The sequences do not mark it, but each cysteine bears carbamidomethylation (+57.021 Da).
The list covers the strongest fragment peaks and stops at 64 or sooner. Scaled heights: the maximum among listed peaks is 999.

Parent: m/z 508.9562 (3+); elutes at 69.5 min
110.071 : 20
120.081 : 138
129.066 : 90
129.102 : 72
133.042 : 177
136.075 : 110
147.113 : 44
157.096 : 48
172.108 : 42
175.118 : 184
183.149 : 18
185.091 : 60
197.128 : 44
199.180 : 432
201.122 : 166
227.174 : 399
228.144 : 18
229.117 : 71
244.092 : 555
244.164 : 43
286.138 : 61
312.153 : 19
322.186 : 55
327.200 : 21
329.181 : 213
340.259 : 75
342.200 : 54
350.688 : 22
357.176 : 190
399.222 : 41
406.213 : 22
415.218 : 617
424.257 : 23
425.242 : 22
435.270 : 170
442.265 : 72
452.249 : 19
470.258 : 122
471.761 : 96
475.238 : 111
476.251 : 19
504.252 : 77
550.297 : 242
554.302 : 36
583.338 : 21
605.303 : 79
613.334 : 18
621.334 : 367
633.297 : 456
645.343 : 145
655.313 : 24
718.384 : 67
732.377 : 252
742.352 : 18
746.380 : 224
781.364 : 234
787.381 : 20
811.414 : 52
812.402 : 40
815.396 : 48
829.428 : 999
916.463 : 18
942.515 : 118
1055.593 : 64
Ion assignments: y_1 +R = 175.118, y_3 +YH = 475.238, y_5 +GI = 645.343, y_6 +S = 732.377, y_7 +P = 829.428, y_7 2+ = 415.218, y_8 +I = 942.515, y_8 2+ = 471.761, y_9 +I = 1055.593, b_2 +AG = 129.066, b_3 +D = 244.092, b_4 +L = 357.176, b_5 +I = 470.258, b_6 +I = 583.338, y_7-H2O = 811.414, y_7-NH3 = 812.402, y_7-H2O 2+ = 406.213, b_5-H2O = 452.249, a_4 = 329.181, a_5 = 442.265, int(PS-CO) = 157.096, int(PS) = 185.091, int(LI-CO) = 199.180, int(DL-CO) = 201.122, int(LI) = 227.174, int(DL) = 229.117, int(GDL) = 286.138, int(LII) = 340.259, int(DLI) = 342.200, int(GDLI) = 399.222, int(PSGIYH) = 655.313, H immonium = 110.071, Y immonium = 136.075
Best match: AGDLIIIPSGIYHR, 0.99
Modified residues: none
Molecular formula: C70H113N19O19
Monoisotopic mass: 1523.8460 Da
Mass error: +0.5 ppm
Explained intensity: 66%
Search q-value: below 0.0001
Protein: Acireductone dioxygenase (A0A7M7G7E4)
Residues: 122-135
Observed mass: 1523.847 Da
Order not shown by the fragments: A1-G2, G10-I11, Y12-H13

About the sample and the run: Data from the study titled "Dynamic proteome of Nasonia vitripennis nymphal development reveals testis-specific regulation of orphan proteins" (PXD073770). The sample was prepared from Nasonia vitripennis. The proteins were cleaved with trypsin. Instrument: Q Exactive HF.